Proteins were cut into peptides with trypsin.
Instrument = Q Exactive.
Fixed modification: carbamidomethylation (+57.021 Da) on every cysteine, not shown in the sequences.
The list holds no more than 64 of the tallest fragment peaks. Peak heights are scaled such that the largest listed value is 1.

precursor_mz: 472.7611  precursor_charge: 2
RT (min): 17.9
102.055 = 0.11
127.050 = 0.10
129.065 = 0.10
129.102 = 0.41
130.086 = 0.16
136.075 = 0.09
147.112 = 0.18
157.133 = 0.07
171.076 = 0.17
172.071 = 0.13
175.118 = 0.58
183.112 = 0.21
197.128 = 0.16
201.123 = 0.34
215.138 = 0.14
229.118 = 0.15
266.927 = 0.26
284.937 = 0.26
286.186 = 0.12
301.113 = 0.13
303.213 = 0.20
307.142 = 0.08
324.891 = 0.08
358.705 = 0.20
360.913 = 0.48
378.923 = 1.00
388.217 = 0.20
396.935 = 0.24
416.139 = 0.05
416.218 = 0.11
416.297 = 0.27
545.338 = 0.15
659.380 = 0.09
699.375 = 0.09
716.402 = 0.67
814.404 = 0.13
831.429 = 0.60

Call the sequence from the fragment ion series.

The neutral mass calculated from the precursor m/z 472.7611 and charge 2+ is 943.508 Da.

From the C-terminus, the y series, with water plus one proton (19.018) as its origin:
y1 175.118: +156.100 = R
y2 303.213: +128.095 = K
y3 416.297: +113.084 = L/I
y4 545.338: +129.041 = E
y5 659.380: +114.042 = N
y6 716.402: +57.022 = G
y7 831.429: +115.027 = D
Step from the last y ion to MH+: 113.09 = L/I

Spectrum assigned to LDGNEIKR (calc. 943.509 Da). The mass differences alone cannot distinguish L from I.

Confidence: 99%
Annotated peaks:
y(1): 175.118
y(2): 303.213
y(3): 416.297
y(4): 545.338
y(5): 659.380
y(6): 716.402
y(6)++: 358.705
y(7): 831.429
y(7)++: 416.218
b(2): 229.118
y(2)-NH3: 286.186
y(6)-NH3: 699.375
y(7)-NH3: 814.404
a(2): 201.123
int(GN): 172.071
int(GNE): 301.113
int(DGNE): 416.139
immonium E: 102.055